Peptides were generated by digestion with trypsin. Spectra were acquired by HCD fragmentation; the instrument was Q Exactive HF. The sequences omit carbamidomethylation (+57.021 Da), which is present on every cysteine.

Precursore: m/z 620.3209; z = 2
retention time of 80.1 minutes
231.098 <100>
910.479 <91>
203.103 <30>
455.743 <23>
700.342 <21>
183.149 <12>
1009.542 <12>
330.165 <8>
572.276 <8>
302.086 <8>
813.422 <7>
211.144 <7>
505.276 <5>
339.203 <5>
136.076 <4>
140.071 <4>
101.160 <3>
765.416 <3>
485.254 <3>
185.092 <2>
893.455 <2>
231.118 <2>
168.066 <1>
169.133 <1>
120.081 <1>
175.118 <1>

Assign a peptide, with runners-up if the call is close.
TEVPIQSYFR - secure

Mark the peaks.
175.118 is y1, 485.254 is y3, 572.276 is y4, 700.342 is y5, 813.422 is y6, 910.479 is y7, 455.743 is y7++, 1009.542 is y8, 505.276 is y8++, 231.098 is b2, 330.165 is b3, 893.455 is y7-NH3, 203.103 is a2, 183.149 is internal-PI-CO, 211.144 is internal-PI, 339.203 is internal-PIQ, 120.081 is imm. F, 136.076 is imm. Y

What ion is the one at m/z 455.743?
m/z: 455.743 | Ion: y7++ | Description: the last 7 residues (PIQSYFR), charge 2+

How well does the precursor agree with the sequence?
Error in ppm: -1.8 (calculated m/z 620.3220).

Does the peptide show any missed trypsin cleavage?
Missed cleavages: none.

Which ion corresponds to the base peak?
The peak at m/z 231.098 is b2: the first 2 residues (TE), charge 1+.